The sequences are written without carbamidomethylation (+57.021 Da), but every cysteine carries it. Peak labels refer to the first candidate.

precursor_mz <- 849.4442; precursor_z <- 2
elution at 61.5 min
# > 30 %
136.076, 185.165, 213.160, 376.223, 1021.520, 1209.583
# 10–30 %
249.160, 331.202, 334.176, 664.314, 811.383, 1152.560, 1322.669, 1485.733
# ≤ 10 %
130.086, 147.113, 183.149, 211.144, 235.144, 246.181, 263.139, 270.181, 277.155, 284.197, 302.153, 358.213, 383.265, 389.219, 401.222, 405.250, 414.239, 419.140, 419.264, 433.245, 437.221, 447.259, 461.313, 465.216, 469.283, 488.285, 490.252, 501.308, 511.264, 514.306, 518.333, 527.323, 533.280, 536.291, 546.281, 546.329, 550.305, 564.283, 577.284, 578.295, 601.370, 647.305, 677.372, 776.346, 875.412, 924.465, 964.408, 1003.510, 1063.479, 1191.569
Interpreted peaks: 130.09 is y1-17, 136.08 is imm Y, 147.11 is y1, 183.15 is int PL-28, 185.17 is a2, 211.14 is int PL, 213.16 is b2, 235.14 is int VY-28, 246.18 is y2, 249.16 is int YL-28, 263.14 is int VY, 277.16 is int YL, 302.15 is int LGM, 334.18 is int YLG, 358.21 is b3-18, 376.22 is b3, 419.14 is int SSDE, 433.25 is int VYLG, 465.22 is int YLGM, 490.25 is y4, 511.26 is y9^2+, 518.33 is a5, 546.33 is b5, 577.28 is y5, 647.31 is int PLFSSD, 664.31 is y6, 677.37 is b6, 811.38 is y7, 924.47 is y8, 1003.51 is y9-18, 1021.52 is y9, 1152.56 is y10, 1191.57 is y11-18, 1209.58 is y11, 1322.67 is y12, 1485.73 is y13
Suggested sequence: IVYLGMPLFSSDEVK, 99%
Modifications: none
Elemental formula: C79H124N16O23S
Theoretical neutral mass: 1696.8746 Da
Precursor error: -0.4 ppm
Explained intensity: 86%
Cleavages seen: 12 of 14
Source protein: Putative ATP-dependent Clp protease proteolytic subunit-like (clpR, P74466)
Protein's organism: Synechocystis sp.
Measured neutral mass: 1696.874 Da
Order not fixed by the main ion series: I1-V2, D12-E13

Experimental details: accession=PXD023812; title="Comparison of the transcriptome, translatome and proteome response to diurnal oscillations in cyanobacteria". Sample from Synechocystis sp. PCC 6803 substr. GT-I. The sample: strain: PCC 6803 substrain GT-I; material: cells; medium: BG-11; setting: turbidostat photobioreactor, artificial day-night light regime, 7% CO2. Digested with trypsin. Fragment spectra were generated by HCD and measured on Q Exactive HF.